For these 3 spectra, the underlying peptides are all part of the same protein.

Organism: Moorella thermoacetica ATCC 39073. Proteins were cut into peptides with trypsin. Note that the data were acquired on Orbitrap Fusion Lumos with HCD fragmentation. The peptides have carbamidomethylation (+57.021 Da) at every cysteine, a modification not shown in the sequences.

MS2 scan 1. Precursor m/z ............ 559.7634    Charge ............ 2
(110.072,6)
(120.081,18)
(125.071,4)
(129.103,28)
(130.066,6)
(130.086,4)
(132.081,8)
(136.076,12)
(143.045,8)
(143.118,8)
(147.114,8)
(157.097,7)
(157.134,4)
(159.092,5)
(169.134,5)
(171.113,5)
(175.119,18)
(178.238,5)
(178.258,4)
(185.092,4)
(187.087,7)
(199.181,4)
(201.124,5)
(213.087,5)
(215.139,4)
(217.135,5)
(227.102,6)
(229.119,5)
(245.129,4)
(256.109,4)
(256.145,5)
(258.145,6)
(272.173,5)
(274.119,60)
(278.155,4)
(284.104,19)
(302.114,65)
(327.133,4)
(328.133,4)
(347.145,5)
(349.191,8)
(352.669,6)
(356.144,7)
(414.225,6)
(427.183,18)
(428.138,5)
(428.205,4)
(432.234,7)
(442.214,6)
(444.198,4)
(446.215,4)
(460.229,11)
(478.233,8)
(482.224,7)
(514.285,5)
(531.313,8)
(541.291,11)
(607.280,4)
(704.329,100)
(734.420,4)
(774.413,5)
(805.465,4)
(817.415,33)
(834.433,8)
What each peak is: 147.114 y1, 278.155 y2, 349.191 y3, 478.233 y4, 607.280 y5, 704.329 y6, 352.669 y6^2, 817.415 y7, 302.114 b2, 129.103 y1-H2O, 130.086 y1-NH3, 460.229 y4-H2O, 284.104 b2-H2O, 274.119 a2, 227.102 int(PE), 356.144 int(PEE), 427.183 int(PEEA), 159.092 imm. W
Call: DWLPEEAMK
Match confidence: confident

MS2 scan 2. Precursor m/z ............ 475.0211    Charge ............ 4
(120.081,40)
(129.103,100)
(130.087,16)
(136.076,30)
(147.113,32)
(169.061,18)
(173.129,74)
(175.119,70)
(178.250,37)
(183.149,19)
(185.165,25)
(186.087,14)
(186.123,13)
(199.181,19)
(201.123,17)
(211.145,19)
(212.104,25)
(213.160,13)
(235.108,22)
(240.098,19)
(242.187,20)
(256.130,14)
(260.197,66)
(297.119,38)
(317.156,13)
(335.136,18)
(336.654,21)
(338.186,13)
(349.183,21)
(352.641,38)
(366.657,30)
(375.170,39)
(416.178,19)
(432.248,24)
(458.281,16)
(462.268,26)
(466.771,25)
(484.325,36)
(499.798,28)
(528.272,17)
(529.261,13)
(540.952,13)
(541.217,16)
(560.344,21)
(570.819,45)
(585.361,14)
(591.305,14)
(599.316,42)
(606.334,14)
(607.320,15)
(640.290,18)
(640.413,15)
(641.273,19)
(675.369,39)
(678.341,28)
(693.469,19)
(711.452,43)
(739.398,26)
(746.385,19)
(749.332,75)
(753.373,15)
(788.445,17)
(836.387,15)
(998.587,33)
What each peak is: 147.113 y1, 260.197 y2, 432.248 y4, 560.344 y5, 675.369 y6, 338.186 y6^2, 788.445 y7, 998.587 y9, 499.798 y9^2, 186.087 b2, 129.103 y1-H2O, 130.087 y1-NH3, 242.187 y2-H2O, 169.061 b2-NH3, 297.119 b3-NH3, 541.217 b5-H2O, 640.290 b6-H2O, 641.273 b6-NH3, 753.373 b7-H2O, 416.178 int(DKGD)
Call: QGQMNVLKPLIDKGDIK
Match confidence: confident

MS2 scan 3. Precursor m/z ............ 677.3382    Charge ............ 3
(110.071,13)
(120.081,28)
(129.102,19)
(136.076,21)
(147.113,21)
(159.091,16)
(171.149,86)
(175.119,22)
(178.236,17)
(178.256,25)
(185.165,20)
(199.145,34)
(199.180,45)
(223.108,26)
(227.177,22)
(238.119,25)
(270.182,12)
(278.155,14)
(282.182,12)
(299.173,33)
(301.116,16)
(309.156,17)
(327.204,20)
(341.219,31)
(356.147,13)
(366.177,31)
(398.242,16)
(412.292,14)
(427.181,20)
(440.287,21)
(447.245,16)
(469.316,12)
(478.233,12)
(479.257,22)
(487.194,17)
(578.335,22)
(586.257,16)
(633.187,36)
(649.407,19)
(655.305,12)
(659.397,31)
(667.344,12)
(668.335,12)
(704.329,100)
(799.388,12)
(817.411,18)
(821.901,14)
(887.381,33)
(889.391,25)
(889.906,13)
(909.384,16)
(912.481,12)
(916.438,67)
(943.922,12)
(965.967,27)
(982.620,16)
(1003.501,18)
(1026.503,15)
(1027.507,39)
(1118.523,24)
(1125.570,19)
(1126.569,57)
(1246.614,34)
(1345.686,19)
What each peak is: 147.113 y1, 278.155 y2, 478.233 y4, 704.329 y6, 817.411 y7, 1003.501 y8, 1118.523 y9, 1246.614 y10, 1345.686 y11, 916.438 y15^2, 965.967 y16^2, 199.145 b2, 912.481 b8, 1027.507 b9, 129.102 y1-H2O, 821.901 y13-NH3^2, 171.149 a2, 301.116 int(GDQ), 356.147 int(PEE), 427.181 int(PEEA), 487.194 int(GDQW), 159.091 imm. W
Call: VVGDQWVKDWLPEEAMK
Match confidence: confident

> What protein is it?
D-xylose-binding periplasmic protein (Moth_2022, Q2RGX1).

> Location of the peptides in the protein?
QGQMNVLKPLIDKGDIK (189-205), VVGDQWVKDWLPEEAMK (206-222), DWLPEEAMK (214-222).

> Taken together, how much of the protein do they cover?
covered=34; length=381 residues; coverage=9%